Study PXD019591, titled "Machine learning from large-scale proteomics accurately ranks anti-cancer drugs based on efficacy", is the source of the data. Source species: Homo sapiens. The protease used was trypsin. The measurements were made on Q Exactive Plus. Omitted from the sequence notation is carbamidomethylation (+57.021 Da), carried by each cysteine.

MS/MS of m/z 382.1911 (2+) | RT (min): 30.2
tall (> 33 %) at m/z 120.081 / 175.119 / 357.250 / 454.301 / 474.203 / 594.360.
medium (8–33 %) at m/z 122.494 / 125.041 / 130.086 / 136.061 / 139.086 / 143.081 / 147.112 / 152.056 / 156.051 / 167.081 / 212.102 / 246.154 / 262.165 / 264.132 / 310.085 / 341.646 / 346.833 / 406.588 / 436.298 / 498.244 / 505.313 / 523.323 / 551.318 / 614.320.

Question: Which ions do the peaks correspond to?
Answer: {"147.112": "y1 +K", "357.250": "y3 +PL", "454.301": "y4 +P", "143.081": "b2 +AA", "310.085": "b3 +S[Phospho]", "130.086": "y1-NH3", "523.323": "y5-H3PO4", "262.165": "y5-H3PO4++", "594.360": "y6-H3PO4", "212.102": "b3-H3PO4"}

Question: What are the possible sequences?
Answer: AAS[Phospho]PPLK - secure, 99%

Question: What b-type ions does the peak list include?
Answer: b2 and b3.

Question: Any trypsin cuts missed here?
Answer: Zero.

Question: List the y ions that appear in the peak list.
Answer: y1, y3 and y4.

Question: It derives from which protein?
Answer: E3 ubiquitin-protein ligase DTX3L (DTX3L, Q8TDB6), residues 537 to 543.